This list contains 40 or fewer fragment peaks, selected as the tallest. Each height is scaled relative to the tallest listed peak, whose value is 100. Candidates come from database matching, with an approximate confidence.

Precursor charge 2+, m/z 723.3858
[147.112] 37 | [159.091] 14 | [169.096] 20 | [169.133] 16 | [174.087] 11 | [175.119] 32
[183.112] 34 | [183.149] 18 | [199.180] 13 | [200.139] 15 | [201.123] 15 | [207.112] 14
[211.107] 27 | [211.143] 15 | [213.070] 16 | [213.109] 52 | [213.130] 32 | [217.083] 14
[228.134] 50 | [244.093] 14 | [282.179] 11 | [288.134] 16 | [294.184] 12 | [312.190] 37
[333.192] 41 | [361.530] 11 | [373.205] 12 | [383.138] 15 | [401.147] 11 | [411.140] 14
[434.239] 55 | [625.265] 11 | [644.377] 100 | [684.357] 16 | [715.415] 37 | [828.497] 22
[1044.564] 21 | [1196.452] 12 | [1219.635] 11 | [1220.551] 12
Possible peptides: {"LNSSSELAPITWK": "99%"}
Modifications: none; Precursor mass error: +0.6 ppm; Protein's organism: Homo sapiens
Interpreted peaks:
y5	644.377
y3	434.239
b2	228.134
y2	333.192
y6	715.415
y1	147.112
int. PIT	312.190
b2-NH3	211.107
y7	828.497
y9	1044.564
int. AP	169.096
int. PI-CO	183.149
int. TW	288.134
a2	200.139
int. PI	211.143
int. SE	217.083
Imm-W	159.091
int. LAP	282.179

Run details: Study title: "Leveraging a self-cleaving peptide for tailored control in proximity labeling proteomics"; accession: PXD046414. Origin (species): Homo sapiens. Sample details: material: cells; extract: streptavidin pull-down of biotinylated proteins. Peptides were generated by digestion with trypsin. The data come from Q Exactive HF. Note that fragments of known charge are reported as if singly charged.